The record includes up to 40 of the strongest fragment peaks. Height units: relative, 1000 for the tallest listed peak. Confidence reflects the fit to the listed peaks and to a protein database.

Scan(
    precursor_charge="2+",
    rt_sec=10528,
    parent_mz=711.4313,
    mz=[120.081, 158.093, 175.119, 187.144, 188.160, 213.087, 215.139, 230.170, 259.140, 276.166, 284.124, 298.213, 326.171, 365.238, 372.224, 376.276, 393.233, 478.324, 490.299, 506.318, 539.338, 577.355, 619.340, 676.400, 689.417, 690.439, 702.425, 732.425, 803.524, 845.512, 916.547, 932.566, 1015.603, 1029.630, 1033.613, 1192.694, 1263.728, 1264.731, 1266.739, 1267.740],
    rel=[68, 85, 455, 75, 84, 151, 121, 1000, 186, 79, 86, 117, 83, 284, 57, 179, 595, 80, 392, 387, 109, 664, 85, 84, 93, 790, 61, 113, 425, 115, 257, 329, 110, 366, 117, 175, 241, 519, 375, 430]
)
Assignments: y1 at 175.119; y2 at 276.166; y4 at 490.299; y5 at 619.340; y6 at 732.425; y7 at 845.512; y8 at 916.547; y9 at 1029.630; b1 at 393.233; b2 at 506.318; b3 at 577.355; b4 at 690.439; b5 at 803.524; b6 at 932.566; b7 at 1033.613; y1-17 at 158.093; y2-17 at 259.140; y3-17 at 372.224; b7-18 at 1015.603; a1 at 365.238; a2 at 478.324; prec-18^2 at 702.425; internal TL-28 at 187.144; internal TL at 215.139; internal LAL at 298.213; tag ion at 230.170
Putative peptide: [+229.1629]-YLALLETLTR
Estimated confidence: 99%
Modified residues: a TMT 6/10/11-plex tag on the N-terminus; Chemical formula: C63[13C]4H113N14[15N]O18; Monoisotopic mass: 1420.8493 Da; Backbone bonds with an ion: 9 of 9; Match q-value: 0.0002; Protein: Solute carrier family 12 member 9 (SLC12A9, Q9BXP2); Location: 886-895; Precursor neutral mass: 1420.848 Da; Order taken from the database: none

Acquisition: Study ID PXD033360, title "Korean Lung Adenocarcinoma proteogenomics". Organism: Homo sapiens. Protein cleavage by trypsin. MS instrument: Q Exactive | fragmentation: HCD.